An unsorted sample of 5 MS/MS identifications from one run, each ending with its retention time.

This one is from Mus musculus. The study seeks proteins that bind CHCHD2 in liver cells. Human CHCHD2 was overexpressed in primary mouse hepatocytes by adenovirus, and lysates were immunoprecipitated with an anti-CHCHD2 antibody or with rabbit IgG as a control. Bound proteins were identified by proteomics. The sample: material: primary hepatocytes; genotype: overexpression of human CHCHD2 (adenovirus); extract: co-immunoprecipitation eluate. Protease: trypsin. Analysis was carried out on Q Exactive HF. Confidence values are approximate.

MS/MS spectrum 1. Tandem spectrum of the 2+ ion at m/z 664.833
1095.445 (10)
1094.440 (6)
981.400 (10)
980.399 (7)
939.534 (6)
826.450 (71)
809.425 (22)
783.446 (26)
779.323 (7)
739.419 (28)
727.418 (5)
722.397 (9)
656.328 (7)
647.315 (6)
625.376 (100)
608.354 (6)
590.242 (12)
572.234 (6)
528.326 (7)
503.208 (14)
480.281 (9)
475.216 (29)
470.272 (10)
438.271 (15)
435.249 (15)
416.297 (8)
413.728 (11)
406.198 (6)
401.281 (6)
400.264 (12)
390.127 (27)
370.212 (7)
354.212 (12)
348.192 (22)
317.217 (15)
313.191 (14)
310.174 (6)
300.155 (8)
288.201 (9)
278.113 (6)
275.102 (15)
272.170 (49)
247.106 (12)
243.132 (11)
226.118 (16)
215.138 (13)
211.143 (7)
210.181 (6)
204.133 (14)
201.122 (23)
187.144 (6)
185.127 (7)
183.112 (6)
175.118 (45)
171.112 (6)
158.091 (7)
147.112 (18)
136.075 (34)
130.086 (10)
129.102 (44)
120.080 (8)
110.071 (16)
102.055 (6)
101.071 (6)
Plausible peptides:
1. (-17.03)-QYDISNPQKPR 99%
Identified fragments:
m/z 175.118: y1 +R
m/z 272.170: y2 +P
m/z 400.264: y3 +K
m/z 528.326: y4 +Q
m/z 625.376: y5 +P
m/z 313.191: y5^2
m/z 739.419: y6 +N
m/z 370.212: y6^2
m/z 826.450: y7 +S
m/z 413.728: y7^2
m/z 939.534: y8 +I
m/z 470.272: y8^2
m/z 275.102: b2 +(-17.03)-QY
m/z 390.127: b3 +D
m/z 503.208: b4 +I
m/z 590.242: b5 +S
m/z 158.091: y1-17
m/z 608.354: y5-17
m/z 722.397: y6-17
m/z 809.425: y7-17
m/z 572.234: b5-18
m/z 247.106: a2
m/z 475.216: a4
m/z 183.112: int. IS-18
m/z 201.122: int. IS
m/z 226.118: int. PQ
m/z 354.212: int. PQK
m/z 101.071: imm(Q)
m/z 136.075: imm(Y)
Eluted at 30.3 min

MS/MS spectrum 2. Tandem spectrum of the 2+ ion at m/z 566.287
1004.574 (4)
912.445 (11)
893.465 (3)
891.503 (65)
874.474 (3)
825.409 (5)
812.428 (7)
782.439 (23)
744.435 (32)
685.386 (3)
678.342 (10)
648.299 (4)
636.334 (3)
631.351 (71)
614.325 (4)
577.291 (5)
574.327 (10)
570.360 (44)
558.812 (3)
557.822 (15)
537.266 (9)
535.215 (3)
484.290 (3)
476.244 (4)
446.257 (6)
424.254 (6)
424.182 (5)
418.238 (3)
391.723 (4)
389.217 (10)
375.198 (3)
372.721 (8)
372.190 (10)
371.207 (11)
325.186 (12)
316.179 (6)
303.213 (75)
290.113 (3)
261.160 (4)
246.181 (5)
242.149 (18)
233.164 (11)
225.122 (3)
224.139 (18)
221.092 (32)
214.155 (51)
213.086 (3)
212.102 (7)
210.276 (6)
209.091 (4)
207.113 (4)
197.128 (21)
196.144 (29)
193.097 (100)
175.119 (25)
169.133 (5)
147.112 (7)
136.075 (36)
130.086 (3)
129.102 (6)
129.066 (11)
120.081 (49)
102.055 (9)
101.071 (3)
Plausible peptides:
1. GYEPDPNIVK 99%
Identified fragments:
m/z 147.112: y1 +K
m/z 246.181: y2 +V
m/z 570.360: y5 +PNI
m/z 685.386: y6 +D
m/z 782.439: y7 +P
m/z 391.723: y7^2
m/z 221.092: b2 +GY
m/z 129.102: y1-18
m/z 130.086: y1-17
m/z 893.465: y8-18
m/z 193.097: a2
m/z 325.186: int. PNI
m/z 424.182: int. PDPN
m/z 424.254: int. PNIV
m/z 537.266: int. PDPNI
m/z 636.334: int. PDPNIV
m/z 102.055: imm(E)
m/z 136.075: imm(Y)
Apparently also in the isolation window: QIFLGGVDKR/2 at m/z 566.82, with y1 175.119, b2 242.149, y2 303.213, b3 389.217, y3 418.238, y5 574.327, y6 631.351, y7 744.435, y8 891.503
Eluted at 32.5 min

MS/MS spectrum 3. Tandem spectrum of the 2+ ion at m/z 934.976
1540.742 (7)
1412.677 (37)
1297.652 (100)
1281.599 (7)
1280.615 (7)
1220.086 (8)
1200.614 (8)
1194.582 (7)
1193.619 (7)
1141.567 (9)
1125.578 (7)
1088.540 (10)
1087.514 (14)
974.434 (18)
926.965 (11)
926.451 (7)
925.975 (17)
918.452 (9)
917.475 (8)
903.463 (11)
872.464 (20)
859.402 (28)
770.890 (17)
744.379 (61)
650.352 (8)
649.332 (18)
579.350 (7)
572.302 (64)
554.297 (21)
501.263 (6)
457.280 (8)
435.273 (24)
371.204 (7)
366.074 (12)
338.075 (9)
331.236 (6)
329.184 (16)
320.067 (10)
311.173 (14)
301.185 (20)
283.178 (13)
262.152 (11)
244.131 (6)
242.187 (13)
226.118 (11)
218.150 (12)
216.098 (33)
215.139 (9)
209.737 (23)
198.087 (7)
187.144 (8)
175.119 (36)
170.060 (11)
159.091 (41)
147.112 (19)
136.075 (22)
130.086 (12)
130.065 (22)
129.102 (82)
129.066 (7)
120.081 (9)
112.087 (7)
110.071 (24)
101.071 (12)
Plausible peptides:
1. AGSLKDPLLDDHGDFIR 99%
Identified fragments:
m/z 175.119: y1 +R
m/z 435.273: y3 +FI
m/z 744.379: y6 +HGD
m/z 859.402: y7 +D
m/z 974.434: y8 +D
m/z 1087.514: y9 +L
m/z 1200.614: y10 +L
m/z 1297.652: y11 +P
m/z 649.332: y11^2
m/z 1412.677: y12 +D
m/z 770.890: y13^2 +K
m/z 129.066: b2 +AG
m/z 216.098: b3 +S
m/z 329.184: b4 +L
m/z 457.280: b5 +K
m/z 572.302: b6 +D
m/z 1125.578: b11
m/z 1280.615: y11-17
m/z 198.087: b3-18
m/z 311.173: b4-18
m/z 554.297: b6-18
m/z 101.071: a2
m/z 301.185: a4
m/z 925.975: precursor-18^2
m/z 926.451: precursor-17^2
m/z 242.187: int. LK
m/z 244.131: int. KD
m/z 110.071: imm(H)
m/z 112.087: imm(R-17)
m/z 120.081: imm(F)
Eluted at 41.2 min

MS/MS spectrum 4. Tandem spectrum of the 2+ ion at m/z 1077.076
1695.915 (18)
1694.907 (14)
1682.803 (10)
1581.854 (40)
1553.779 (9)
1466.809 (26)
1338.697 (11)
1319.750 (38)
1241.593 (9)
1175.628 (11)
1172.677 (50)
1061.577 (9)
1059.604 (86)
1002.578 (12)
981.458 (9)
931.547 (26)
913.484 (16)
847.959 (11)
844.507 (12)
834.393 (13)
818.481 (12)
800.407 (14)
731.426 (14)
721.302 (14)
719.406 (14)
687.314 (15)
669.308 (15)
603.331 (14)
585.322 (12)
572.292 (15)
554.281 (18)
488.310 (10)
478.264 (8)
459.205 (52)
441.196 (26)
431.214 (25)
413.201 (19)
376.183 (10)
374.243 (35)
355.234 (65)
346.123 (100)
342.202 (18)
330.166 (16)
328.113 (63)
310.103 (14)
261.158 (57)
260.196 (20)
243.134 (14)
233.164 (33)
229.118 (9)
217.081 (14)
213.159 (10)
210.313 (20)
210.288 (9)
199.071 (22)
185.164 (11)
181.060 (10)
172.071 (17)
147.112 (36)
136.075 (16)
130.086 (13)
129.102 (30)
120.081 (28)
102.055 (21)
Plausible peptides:
1. ESEIIDFFLGASLKDEVLK 99%
Identified fragments:
m/z 147.112: y1 +K
m/z 260.196: y2 +L
m/z 488.310: y4 +EV
m/z 603.331: y5 +D
m/z 731.426: y6 +K
m/z 844.507: y7 +L
m/z 931.547: y8 +S
m/z 1002.578: y9 +A
m/z 1059.604: y10 +G
m/z 1172.677: y11 +L
m/z 1319.750: y12 +F
m/z 1466.809: y13 +F
m/z 1581.854: y14 +D
m/z 1694.907: y15 +I
m/z 847.959: y15^2
m/z 217.081: b2 +ES
m/z 346.123: b3 +E
m/z 459.205: b4 +I
m/z 572.292: b5 +I
m/z 687.314: b6 +D
m/z 834.393: b7 +F
m/z 981.458: b8 +F
m/z 129.102: y1-18
m/z 130.086: y1-17
m/z 585.322: y5-18
m/z 199.071: b2-18
m/z 328.113: b3-18
m/z 441.196: b4-18
m/z 554.281: b5-18
m/z 669.308: b6-18
m/z 102.055: a1
m/z 431.214: a4
m/z 185.164: int. VL-28
m/z 213.159: int. VL
m/z 229.118: int. ID
m/z 233.164: int. FL-28
m/z 243.134: int. EI
m/z 261.158: int. FL
m/z 330.166: int. SEI
m/z 342.202: int. IID
m/z 376.183: int. IDF
m/z 120.081: imm(F)
m/z 1695.915: y15 iso1
Eluted at 58.7 min

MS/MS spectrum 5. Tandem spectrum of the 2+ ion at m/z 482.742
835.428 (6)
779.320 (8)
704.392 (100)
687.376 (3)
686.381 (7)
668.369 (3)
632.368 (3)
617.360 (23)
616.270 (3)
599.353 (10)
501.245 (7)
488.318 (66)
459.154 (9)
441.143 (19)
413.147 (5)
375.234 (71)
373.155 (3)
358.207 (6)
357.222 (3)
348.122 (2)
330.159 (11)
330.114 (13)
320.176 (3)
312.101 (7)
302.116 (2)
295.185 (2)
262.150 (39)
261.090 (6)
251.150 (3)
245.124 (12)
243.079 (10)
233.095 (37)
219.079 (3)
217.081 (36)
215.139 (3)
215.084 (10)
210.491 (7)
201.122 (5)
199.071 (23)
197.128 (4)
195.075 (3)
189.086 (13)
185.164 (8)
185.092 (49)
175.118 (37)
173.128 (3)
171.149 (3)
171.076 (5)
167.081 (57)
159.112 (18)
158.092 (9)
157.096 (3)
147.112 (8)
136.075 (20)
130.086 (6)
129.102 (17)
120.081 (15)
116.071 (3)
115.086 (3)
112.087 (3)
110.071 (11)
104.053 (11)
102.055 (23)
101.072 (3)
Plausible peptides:
1. EMSEILSR 99%
Identified fragments:
m/z 175.118: y1 +R
m/z 262.150: y2 +S
m/z 375.234: y3 +L
m/z 488.318: y4 +I
m/z 617.360: y5 +E
m/z 704.392: y6 +S
m/z 835.428: y7 +M
m/z 261.090: b2 +EM
m/z 348.122: b3 +S
m/z 158.092: y1-17
m/z 245.124: y2-17
m/z 357.222: y3-18
m/z 358.207: y3-17
m/z 599.353: y5-18
m/z 686.381: y6-18
m/z 243.079: b2-18
m/z 330.114: b3-18
m/z 459.154: b4-18
m/z 102.055: a1
m/z 233.095: a2
m/z 173.128: int. LS-28
m/z 189.086: int. SE-28
m/z 199.071: int. SE-18
m/z 201.122: int. LS
m/z 217.081: int. SE
m/z 219.079: int. MS
m/z 104.053: imm(M)
m/z 112.087: imm(R-17)
Eluted at 34.0 min